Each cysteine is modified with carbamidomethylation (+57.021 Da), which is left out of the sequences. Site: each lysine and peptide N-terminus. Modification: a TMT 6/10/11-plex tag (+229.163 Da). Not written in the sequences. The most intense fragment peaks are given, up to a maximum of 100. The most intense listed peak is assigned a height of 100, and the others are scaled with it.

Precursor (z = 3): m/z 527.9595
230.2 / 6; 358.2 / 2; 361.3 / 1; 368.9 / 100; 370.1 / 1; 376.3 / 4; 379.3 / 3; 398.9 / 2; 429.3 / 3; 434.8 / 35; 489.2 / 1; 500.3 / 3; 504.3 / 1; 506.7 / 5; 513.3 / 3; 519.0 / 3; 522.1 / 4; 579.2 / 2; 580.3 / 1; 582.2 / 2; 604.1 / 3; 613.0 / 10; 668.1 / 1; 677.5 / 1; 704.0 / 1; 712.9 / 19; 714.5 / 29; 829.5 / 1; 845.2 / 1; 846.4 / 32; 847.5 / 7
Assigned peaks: nothing assigned
Likeliest peptide: unknown
Measured neutral mass: 1580.857 Da

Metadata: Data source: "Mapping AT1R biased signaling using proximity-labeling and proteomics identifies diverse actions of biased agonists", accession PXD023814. The material is from Homo sapiens. Sample conditions: material: cells (streptavidin-enriched proximity-labeled proteins); genotype: doxycycline-inducible AT1R-APEX overexpression; extract: biotin-streptavidin enrichment; method: TMT multiplexed labeling, Orbitrap. The digestion used trypsin. MS/MS fragmentation: CID. Fragment m/z values are accurate only to about 0.5.